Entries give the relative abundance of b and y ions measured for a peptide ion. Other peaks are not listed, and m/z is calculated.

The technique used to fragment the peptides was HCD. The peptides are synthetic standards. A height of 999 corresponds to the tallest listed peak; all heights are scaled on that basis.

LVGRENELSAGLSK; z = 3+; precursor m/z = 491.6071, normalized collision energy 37
	147.113	796 [y1]
	213.160	199 [b2]
	234.145	999 [y2]
	347.229	153 [y3]
	399.709	78 [b7^2]
	404.250	312 [y4]
	475.287	190 [y5]
	562.320	479 [y6]
	630.831	674 [y12^2]
	680.365	485 [y13^2]
	798.410	414 [b7]

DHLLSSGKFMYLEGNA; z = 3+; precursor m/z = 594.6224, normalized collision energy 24
	127.050	49 [b2^2]
	204.098	239 [y2]
	253.093	186 [b2]
	261.119	208 [y3]
	366.177	264 [b3]
	390.162	94 [y4]
	479.261	243 [b4]
	493.259	237 [b9^2]
	503.246	72 [y5]
	558.779	449 [b10^2]
	566.293	408 [b5]
	640.311	999 [b11^2]
	696.853	959 [b12^2]
	761.374	829 [b13^2]
	789.885	488 [b14^2]
	846.906	238 [b15^2]
	985.510	146 [b9]

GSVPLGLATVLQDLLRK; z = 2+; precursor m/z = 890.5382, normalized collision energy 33
	147.113	154 [y1]
	244.129	34 [b3]
	303.214	70 [y2]
	341.182	81 [b4]
	416.298	25 [y3]
	529.382	154 [y4]
	635.398	31 [y11^2]
	663.909	169 [y12^2]
	720.451	35 [y13^2]
	768.977	999 [y14^2]
	772.468	171 [y6]
	818.511	36 [y15^2]
	885.552	417 [y7]
	984.620	222 [y8]
	1085.668	530 [y9]
	1156.705	614 [y10]
	1269.789	165 [y11]
	1326.810	445 [y12]
	1439.894	96 [y13]
	1536.947	205 [y14]

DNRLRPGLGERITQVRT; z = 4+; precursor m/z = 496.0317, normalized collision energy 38
	120.066	562 [y1]
	328.185	470 [b5^2]
	375.235	146 [y3]
	386.178	218 [b3]
	422.234	303 [b11^3]
	437.267	167 [y7^2]
	442.921	130 [y12^3]
	461.764	125 [b8^2]
	490.275	164 [b9^2]
	494.955	192 [y13^3]
	503.294	457 [y4]
	530.299	403 [y9^2]
	532.650	367 [y14^3]
	536.297	628 [b14^3]
	554.797	295 [b10^2]
	569.320	260 [b15^3]
	586.841	109 [y10^2]
	604.341	511 [y5]
	615.352	430 [y11^2]
	655.363	198 [b5]
	663.878	999 [y12^2]
	717.425	130 [y6]

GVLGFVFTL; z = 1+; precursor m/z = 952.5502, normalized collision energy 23
	327.203	86 [b4]
	380.218	74 [y3]
	474.271	441 [b5]
	479.286	69 [y4]
	573.340	999 [b6]
	720.408	510 [b7]
	796.460	155 [y7]
	821.456	657 [b8]

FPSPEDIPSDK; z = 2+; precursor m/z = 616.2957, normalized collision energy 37
	147.113	101 [y1]
	245.128	207 [b2]
	262.140	111 [y2]
	332.160	88 [b3]
	349.172	88 [y3]
	429.213	12 [b4]
	446.225	999 [y4]
	450.719	425 [y8^2]
	494.235	50 [y9^2]
	542.761	47 [y10^2]
	558.256	4 [b5]
	559.309	181 [y5]
	673.283	32 [b6]
	674.336	119 [y6]
	786.367	22 [b7]
	803.378	111 [y7]
	883.420	6 [b8]
	900.431	310 [y8]
	970.452	8 [b9]
	987.463	167 [y9]
	1084.516	21 [y10]

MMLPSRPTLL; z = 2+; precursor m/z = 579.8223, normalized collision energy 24
	132.102	85 [y1]
	245.186	27 [y2]
	263.088	531 [b2]
	376.172	253 [b3]
	392.240	111 [y7^2]
	448.782	208 [y8^2]
	716.358	26 [b6]
	783.472	999 [y7]
	896.556	235 [y8]
	914.459	38 [b8]
	1027.543	107 [b9]

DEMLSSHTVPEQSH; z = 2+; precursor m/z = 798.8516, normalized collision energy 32
	156.077	999 [y1]
	243.109	372 [y2]
	245.077	481 [b2]
	371.167	118 [y3]
	376.117	276 [b3]
	467.723	44 [y8^2]
	489.201	70 [b4]
	554.755	79 [y10^2]
	597.263	918 [y5]
	611.297	106 [y11^2]
	676.817	51 [y12^2]
	696.331	119 [y6]
	741.338	64 [y13^2]
	797.379	115 [y7]
	800.324	94 [b7]
	901.372	184 [b8]
	934.438	101 [y8]
	1000.440	174 [b9]
	1021.470	72 [y9]
	1108.502	120 [y10]

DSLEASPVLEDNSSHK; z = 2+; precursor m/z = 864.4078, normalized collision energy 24
	147.113	24 [y1]
	203.066	30 [b2]
	284.172	27 [y2]
	316.150	111 [b3]
	371.204	20 [y3]
	445.193	240 [b4]
	458.236	23 [y4]
	516.230	245 [b5]
	563.280	107 [y10^2]
	572.279	78 [y5]
	603.262	295 [b6]
	606.796	107 [y11^2]
	642.315	85 [y12^2]
	687.306	118 [y6]
	700.315	14 [b7]
	706.836	89 [y13^2]
	763.378	78 [y14^2]
	799.383	52 [b8]
	806.894	50 [y15^2]
	816.348	155 [y7]
	912.467	40 [b9]
	929.432	199 [y8]
	1028.501	39 [y9]
	1041.510	21 [b10]
	1125.553	999 [y10]
	1212.585	380 [y11]
	1283.623	223 [y12]
	1412.665	49 [y13]

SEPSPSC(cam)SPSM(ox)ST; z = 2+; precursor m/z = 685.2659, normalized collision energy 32
	120.066	249 [y1]
	207.098	396 [y2]
	217.082	614 [b2]
	314.135	85 [b3]
	354.133	307 [y3]
	441.165	108 [y4]
	538.218	999 [y5]
	625.250	493 [y6]
	745.282	231 [b7]
	832.314	273 [b8]
	929.367	165 [b9]
	969.365	499 [y9]
	1163.434	112 [b11]

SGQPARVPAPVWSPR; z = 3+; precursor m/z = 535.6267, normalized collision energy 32
	145.061	63 [b2]
	175.119	10 [y1]
	272.172	14 [y2]
	273.119	41 [b3]
	273.145	2 [y4^2]
	299.159	6 [b6^2]
	348.693	7 [b7^2]
	359.204	33 [y3]
	370.172	2 [b4]
	371.206	67 [y6^2]
	397.219	9 [b8^2]
	432.738	8 [b9^2]
	441.209	2 [b5]
	455.251	3 [y8^2]
	481.264	10 [b10^2]
	545.283	197 [y4]
	582.835	8 [y10^2]
	597.310	18 [b6]
	618.354	25 [y11^2]
	623.838	5 [b12^2]
	644.352	66 [y5]
	666.880	999 [y12^2]
	696.379	24 [b7]
	730.910	17 [y13^2]
	741.404	125 [y6]
	759.420	10 [y14^2]
	793.432	3 [b8]
	812.441	18 [y7]
	864.469	99 [b9]
	909.494	51 [y8]
	1008.562	14 [y9]
	1060.590	7 [b11]

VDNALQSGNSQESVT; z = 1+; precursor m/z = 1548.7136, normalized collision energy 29
	329.146	224 [b3]
	400.183	843 [b4]
	513.267	869 [b5]
	563.267	158 [y5]
	641.325	999 [b6]
	650.299	104 [y6]
	728.357	521 [b7]
	785.379	262 [b8]
	821.364	239 [y8]
	899.422	885 [b9]
	908.396	699 [y9]
	986.454	822 [b10]
	1036.454	723 [y10]
	1114.512	353 [b11]
	1149.538	292 [y11]
	1243.555	827 [b12]
	1330.587	182 [b13]
	1429.655	327 [b14]

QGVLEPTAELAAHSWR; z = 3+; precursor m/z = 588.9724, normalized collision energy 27
	175.119	18 [y1]
	186.087	47 [b2]
	285.156	96 [b3]
	293.148	27 [y4^2]
	328.667	7 [y5^2]
	361.198	9 [y2]
	364.185	27 [y6^2]
	420.727	36 [y7^2]
	448.230	52 [y3]
	485.249	21 [y8^2]
	520.767	55 [y9^2]
	527.282	9 [b5]
	571.291	52 [y10^2]
	585.289	84 [y4]
	619.817	999 [y11^2]
	656.326	94 [y5]
	684.339	127 [y12^2]
	727.363	117 [y6]
	740.881	159 [y13^2]
	790.415	30 [y14^2]
	818.926	41 [y15^2]
	840.448	53 [y7]
	925.463	10 [b9]
	969.490	35 [y8]
	1040.527	31 [y9]
	1141.575	7 [y10]
	1238.628	45 [y11]